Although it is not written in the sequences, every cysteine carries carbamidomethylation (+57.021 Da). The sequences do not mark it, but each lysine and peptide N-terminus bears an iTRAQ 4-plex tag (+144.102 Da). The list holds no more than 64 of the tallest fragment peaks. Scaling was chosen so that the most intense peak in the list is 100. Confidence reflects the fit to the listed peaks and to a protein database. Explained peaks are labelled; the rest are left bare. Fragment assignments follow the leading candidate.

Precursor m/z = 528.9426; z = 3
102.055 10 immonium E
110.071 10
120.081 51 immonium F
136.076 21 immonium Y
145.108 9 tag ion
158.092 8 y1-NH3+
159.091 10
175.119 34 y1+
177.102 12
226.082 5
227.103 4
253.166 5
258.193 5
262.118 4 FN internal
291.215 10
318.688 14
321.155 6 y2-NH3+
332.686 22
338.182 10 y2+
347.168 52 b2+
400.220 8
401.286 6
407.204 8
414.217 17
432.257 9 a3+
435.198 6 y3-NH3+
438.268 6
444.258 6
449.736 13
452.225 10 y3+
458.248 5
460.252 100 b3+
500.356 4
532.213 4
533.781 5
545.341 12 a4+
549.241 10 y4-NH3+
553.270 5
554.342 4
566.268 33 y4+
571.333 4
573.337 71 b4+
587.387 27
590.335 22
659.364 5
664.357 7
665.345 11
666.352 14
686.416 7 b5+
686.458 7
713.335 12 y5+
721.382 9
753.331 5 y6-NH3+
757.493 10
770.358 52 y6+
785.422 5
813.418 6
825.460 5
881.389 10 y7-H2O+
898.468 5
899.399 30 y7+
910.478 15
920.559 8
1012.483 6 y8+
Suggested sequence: SDLLLEGFNNYR
Est. probability: 99%
Backbone bonds with an ion: 10 of 11
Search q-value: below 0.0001
Source protein: Myosin-10 (Myh10, Q61879)
Residues whose order the peaks leave open: S1-D2

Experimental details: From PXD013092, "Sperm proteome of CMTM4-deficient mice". The sample material stems from Mus musculus. Sample conditions: material: sperm; itraq mix: Cmtm4 knockout and wild type. For digestion, trypsin was used. Instrument of acquisition: Q Exactive.